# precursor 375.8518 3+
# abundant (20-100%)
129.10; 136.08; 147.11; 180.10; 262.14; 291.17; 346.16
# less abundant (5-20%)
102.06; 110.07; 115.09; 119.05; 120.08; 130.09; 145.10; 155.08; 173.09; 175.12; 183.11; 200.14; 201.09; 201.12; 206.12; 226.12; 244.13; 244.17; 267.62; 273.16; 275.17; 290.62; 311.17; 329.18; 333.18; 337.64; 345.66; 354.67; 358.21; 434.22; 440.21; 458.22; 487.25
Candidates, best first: {"KAEEYATADK": 0.99}
PTMs: none | Molecular formula: C48H76N12O19 | Calculated mass: 1124.5350 Da | Precursor error: -1.2 ppm | Explained intensity: 58% | Cleavages seen: 7 of 9 | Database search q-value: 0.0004 | Protein match: Heat shock 70 kDa protein cognate 5 (Hsc70-5, P29845) | Protein positions: 564-573 | Protein's organism: Drosophila melanogaster | Residues whose order the peaks leave open: K1-A2, Y5-A6
Labelled peaks:
Imm-E	102.06
y1-H2O	129.10
y1-NH3	130.09
Imm-Y	136.08
int AT-CO	145.10
y1	147.11
int AT-H2O	155.08
int AT	173.09
b2-NH3	183.11
b2	200.14
int AE	201.09
y2-H2O	244.13
y2	262.14
b3-H2O	311.17
b3	329.18
y3	333.18
y4	434.22
b4-H2O	440.21
b4	458.22
y5-H2O	487.25

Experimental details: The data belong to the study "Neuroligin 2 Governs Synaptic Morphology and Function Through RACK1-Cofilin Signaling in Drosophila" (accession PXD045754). The origin of the sample is Drosophila melanogaster. Proteins were proteolysed with trypsin. The peptide ions were fragmented by HCD; the mass spectrometer was Q Exactive.